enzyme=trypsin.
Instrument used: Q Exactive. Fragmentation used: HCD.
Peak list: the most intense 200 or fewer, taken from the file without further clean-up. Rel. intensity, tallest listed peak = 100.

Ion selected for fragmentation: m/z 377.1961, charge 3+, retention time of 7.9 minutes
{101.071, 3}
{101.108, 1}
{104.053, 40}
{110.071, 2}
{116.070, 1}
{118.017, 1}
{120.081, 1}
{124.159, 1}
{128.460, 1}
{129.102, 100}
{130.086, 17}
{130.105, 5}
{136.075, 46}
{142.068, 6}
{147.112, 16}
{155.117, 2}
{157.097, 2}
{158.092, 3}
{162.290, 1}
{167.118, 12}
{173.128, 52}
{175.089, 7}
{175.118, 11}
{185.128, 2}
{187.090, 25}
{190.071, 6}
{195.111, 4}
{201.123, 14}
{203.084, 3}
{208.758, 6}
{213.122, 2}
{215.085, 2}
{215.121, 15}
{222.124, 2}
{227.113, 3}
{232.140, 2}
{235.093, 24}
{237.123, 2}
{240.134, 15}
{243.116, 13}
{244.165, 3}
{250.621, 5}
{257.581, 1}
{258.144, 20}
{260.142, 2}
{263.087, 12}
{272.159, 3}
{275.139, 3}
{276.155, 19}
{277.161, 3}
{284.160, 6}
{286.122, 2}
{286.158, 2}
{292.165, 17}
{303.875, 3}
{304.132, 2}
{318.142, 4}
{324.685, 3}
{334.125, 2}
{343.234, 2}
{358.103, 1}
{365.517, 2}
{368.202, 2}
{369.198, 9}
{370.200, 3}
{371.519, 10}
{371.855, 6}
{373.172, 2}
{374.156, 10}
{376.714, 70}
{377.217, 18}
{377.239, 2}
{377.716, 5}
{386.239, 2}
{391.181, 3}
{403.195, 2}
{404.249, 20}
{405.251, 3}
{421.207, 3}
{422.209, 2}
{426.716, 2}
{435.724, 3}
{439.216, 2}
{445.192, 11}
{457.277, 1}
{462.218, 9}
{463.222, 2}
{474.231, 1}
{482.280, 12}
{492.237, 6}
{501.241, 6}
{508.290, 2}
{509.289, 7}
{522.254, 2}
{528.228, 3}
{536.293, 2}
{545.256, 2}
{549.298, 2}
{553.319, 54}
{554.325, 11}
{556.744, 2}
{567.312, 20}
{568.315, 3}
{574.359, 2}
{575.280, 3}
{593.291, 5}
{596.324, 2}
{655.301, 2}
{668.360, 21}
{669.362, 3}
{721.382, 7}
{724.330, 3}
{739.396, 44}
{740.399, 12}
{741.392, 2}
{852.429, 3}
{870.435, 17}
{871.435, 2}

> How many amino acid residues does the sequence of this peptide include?
9 residues in total.

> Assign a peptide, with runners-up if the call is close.
KMMATYKEK (prob. 99%)

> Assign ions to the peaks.
101.108 (a1) | 104.053 (immonium M) | 129.102 (y1-H2O) | 130.086 (y1-NH3) | 130.105 (y1-H2O+i) | 136.075 (immonium Y) | 147.112 (y1) | 175.089 (internal MA-CO) | 187.090 (b3-H2O(2+)) | 203.084 (internal MA) | 235.093 (internal MM-CO) | 243.116 (b2-NH3) | 258.144 (y2-H2O) | 260.142 (b2) | 263.087 (internal MM) | 276.155 (y2) | 277.161 (y2+i) | 284.160 (y4(2+)) | 286.122 (internal MAT-H2O) | 292.165 (internal YK) | 304.132 (internal MAT) | 334.125 (internal MMA) | 371.519 (p-NH3(3+)) | 371.855 (p-NH3(3+)+i) | 373.172 (b3-H2O) | 374.156 (b3-NH3) | 386.239 (y3-H2O) | 391.181 (b3) | 403.195 (internal YKE-H2O) | 404.249 (y3) | 405.251 (y3+i) | 421.207 (internal YKE) | 422.209 (internal YKE+i) | 426.716 (y7-H2O(2+)) | 435.724 (y7(2+)) | 445.192 (b4-NH3) | 462.218 (b4) | 463.222 (b4+i) | 492.237 (b8(2+)) | 501.241 (y8(2+)) | 522.254 (internal TYKE) | 545.256 (b5-H2O) | 549.298 (y4-H2O) | 567.312 (y4) | 568.315 (y4+i) | 668.360 (y5) | 669.362 (y5+i) | 721.382 (y6-H2O) | 739.396 (y6) | 740.399 (y6+i) | 852.429 (y7-H2O) | 870.435 (y7) | 871.435 (y7+i)

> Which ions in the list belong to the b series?
b2, b3, b4 and b8.

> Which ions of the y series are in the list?
y1, y2, y3, y4, y5, y6, y7 and y8.